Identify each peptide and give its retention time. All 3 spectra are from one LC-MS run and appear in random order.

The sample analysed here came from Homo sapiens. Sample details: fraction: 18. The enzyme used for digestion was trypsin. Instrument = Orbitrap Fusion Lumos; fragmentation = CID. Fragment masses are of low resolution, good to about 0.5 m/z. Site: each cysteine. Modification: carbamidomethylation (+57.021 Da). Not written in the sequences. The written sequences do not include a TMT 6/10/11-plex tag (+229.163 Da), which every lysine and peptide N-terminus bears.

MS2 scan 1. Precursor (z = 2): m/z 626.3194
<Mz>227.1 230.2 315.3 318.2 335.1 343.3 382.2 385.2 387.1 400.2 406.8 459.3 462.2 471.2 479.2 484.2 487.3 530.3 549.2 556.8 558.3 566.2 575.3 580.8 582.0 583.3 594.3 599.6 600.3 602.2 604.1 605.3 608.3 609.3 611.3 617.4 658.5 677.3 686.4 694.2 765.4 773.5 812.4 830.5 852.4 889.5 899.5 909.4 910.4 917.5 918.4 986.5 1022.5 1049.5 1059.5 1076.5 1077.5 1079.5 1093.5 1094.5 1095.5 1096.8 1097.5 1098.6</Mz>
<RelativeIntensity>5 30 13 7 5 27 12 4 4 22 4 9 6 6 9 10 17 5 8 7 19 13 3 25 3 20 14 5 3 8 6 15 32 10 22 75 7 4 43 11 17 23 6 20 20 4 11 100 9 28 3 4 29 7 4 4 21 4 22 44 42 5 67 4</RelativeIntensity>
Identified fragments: y2 = 335.1 | y4 = 479.2 | y5 = 566.2 | y6 = 694.2 | y7 = 765.4 | y8 = 852.4 | y9 = 909.4 | b1 = 343.3 | b2 = 400.2 | b3 = 487.3 | b4 = 558.3 | b5 = 686.4 | b6 = 773.5 | b7 = 830.5 | b8 = 917.5 | b9 = 1077.5 | y2-17 = 318.2 | y4-17 = 462.2 | y5-17 = 549.2 | y6-17 = 677.3 | b2-18 = 382.2 | b7-18 = 812.4 | b8-18 = 899.5 | b9-18 = 1059.5 | a1 = 315.3 | a3 = 459.3 | a4 = 530.3 | a5 = 658.5 | a8 = 889.5 | a9 = 1049.5 | precursor-18^2+ = 617.4 | y9 isotope = 910.4 | b8 isotope = 918.4
Putative peptide: LGSAQSGSCR, probability 99%
RT: 19.4 min

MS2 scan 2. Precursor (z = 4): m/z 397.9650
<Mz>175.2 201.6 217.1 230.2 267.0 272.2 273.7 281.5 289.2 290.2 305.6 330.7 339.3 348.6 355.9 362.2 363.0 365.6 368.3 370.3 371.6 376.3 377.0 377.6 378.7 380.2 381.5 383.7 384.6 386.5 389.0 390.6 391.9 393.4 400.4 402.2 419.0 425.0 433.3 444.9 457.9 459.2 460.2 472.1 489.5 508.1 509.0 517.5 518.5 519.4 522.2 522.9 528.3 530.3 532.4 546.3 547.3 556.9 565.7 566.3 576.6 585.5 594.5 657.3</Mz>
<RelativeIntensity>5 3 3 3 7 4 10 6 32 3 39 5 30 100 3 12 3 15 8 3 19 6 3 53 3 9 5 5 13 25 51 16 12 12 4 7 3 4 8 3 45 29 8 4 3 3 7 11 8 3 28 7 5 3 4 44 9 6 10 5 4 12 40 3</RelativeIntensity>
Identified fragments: y1 = 175.2 | y2 = 289.2 | y3 = 402.2 | y4 = 459.2 | y5 = 546.3 | y5^2+ = 273.7 | b1 = 386.5 | b5^2+ = 457.9 | b5^3+ = 305.6 | b6^2+ = 522.2 | b6^3+ = 348.6 | b7^2+ = 565.7 | b7^3+ = 377.6 | b8^2+ = 594.5 | b8-18^2+ = 585.5 | y4 isotope = 460.2 | y5 isotope = 547.3
Putative peptide: RYLHDESGLNR, probability 99%
RT: 26.1 min

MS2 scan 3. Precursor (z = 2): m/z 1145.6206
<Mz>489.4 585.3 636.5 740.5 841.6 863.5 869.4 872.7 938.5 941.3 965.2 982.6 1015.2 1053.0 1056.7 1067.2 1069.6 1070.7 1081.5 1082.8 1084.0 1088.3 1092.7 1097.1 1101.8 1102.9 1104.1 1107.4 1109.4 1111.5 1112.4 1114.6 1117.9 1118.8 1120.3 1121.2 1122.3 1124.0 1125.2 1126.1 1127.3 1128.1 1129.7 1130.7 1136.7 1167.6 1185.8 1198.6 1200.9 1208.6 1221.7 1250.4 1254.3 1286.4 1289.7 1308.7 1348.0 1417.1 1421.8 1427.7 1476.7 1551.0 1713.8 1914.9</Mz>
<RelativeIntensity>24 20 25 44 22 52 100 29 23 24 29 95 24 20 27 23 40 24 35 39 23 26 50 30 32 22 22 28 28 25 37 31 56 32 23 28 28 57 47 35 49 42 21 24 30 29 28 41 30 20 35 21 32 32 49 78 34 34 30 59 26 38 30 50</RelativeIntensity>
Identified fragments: y2 = 489.4 | y3 = 636.5 | y5 = 863.5 | y7 = 1092.7 | y8 = 1221.7 | y9 = 1308.7 | y10 = 1421.8 | y11 = 1551.0 | y12 = 1713.8 | b4 = 740.5 | b5 = 869.4 | b6 = 982.6 | b7 = 1069.6 | b8 = 1198.6 | b10 = 1427.7 | b14 = 1914.9 | a5 = 841.6 | precursor-18^2+ = 1136.7 | b7 isotope = 1070.7
Putative peptide: SLFYELSENDLNFIK, probability 99%
RT: 149.5 min